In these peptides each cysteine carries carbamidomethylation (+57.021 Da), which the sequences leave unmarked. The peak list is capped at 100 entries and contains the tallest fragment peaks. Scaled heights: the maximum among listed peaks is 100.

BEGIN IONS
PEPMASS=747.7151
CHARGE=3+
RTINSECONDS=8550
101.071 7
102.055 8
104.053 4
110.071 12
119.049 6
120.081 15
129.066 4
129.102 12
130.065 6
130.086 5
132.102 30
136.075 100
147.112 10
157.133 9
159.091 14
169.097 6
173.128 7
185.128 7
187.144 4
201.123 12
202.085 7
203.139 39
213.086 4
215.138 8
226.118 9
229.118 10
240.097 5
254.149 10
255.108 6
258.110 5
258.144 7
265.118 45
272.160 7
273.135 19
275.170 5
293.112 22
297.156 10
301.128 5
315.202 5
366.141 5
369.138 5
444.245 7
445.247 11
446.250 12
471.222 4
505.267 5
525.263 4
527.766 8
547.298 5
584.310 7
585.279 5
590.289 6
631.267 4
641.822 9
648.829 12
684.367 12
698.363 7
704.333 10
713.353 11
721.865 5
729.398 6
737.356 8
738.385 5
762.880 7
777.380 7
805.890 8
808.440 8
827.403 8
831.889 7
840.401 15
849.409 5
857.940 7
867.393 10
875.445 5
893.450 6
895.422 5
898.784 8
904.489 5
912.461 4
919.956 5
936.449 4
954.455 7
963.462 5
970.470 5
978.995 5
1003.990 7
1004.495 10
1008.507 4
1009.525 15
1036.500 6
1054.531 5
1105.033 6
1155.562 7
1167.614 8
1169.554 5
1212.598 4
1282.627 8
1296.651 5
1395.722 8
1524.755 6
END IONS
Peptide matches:
1) LDPAQSASRENLLEEQGSIAL | confident, 99%
Modified residues: none
Formula: C94H157N27O36
Monoisotopic mass: 2240.1285 Da
Backbone bonds with an ion: 10 of 20
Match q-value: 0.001
Protein match: Spectrin alpha chain, non-erythrocytic 1 (SPTAN1, Q13813)
Position in protein: 1024-1044
Species: Homo sapiens
Precursor neutral mass: 2240.123 Da
Residues whose order the peaks leave open: L1-D2, P3-Q5, S6-N11, Q16-S18
Matched peaks:
ion	m/z
immonium Q	101.071
immonium E	102.055
y1	132.102
y2-H2O	185.128
a2	201.123
y2	203.139
b2	229.118
b5	525.263
b11(2+)	585.279
b12(2+)	641.822
b13(2+)	698.363
b14(2+)	762.880
b15(2+)	827.403
b18-H2O(2+)	954.455
b18(2+)	963.462
b11	1169.554
b12	1282.627
b13	1395.722
b14	1524.755

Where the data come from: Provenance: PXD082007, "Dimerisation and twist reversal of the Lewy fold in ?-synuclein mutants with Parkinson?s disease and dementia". Derived from Homo sapiens. Conditions of this sample: material: brain; extract: sarkosyl-insoluble fraction; method: label-free LC-MS/MS, Q Exactive Plus. Protease used: trypsin. MS2 fragmentation method: HCD.